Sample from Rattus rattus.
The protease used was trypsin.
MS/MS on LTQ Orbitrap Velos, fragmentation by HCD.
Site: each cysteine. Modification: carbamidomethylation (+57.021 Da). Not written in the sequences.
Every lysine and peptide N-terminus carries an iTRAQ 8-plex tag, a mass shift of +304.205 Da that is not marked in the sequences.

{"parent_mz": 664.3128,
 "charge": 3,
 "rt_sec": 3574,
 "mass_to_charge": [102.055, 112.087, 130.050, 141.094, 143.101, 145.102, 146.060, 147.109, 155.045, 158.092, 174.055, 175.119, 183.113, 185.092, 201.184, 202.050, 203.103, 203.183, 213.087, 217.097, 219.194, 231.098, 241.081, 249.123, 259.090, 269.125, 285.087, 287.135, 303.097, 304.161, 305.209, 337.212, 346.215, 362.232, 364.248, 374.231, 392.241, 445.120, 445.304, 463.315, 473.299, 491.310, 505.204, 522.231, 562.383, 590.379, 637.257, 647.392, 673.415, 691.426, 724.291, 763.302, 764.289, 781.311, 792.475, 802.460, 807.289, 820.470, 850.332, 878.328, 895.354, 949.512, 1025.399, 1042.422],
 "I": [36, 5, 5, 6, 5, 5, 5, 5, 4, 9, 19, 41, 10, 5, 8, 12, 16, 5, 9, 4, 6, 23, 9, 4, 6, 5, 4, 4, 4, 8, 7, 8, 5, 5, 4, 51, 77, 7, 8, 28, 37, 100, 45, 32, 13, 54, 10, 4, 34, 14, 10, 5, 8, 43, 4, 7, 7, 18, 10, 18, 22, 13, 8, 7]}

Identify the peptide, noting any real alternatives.
1. SVVTEEFNGSDW(+31.99)ER 90%

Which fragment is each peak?
immonium E (102.055); immonium R-NH3 (112.087); y1-NH3 (158.092); y1 (175.119); internal TE-CO (203.103); internal TE-H2O (213.087); internal TE (231.098); internal EE-H2O (241.081); internal EE (259.090); y2-NH3 (287.135); y2 (304.161); tag ion (305.209); a1 (364.248); b1 (392.241); a2 (463.315); b2-H2O (473.299); b2 (491.310); y3-NH3 (505.204); y3 (522.231); a3 (562.383); b3 (590.379); y4 (637.257); b4-H2O (673.415); b4 (691.426); y5 (724.291); y6-H2O (763.302); y6-NH3 (764.289); y6 (781.311); a5 (792.475); b5-H2O (802.460); b5 (820.470); y7-NH3 (878.328); y7 (895.354); b6 (949.512); y8-NH3 (1025.399); y8 (1042.422)

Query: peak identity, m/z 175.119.
m/z 175.119 = y1; the last residue (R), charge 1+.

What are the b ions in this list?
b1, b2, b3, b4, b5 and b6.

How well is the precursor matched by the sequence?
Computed m/z 664.3147, giving -2.9 ppm error.

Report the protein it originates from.
Centromere protein V (Cenpv, D4A9A3, Rattus norvegicus), residues 223 to 236.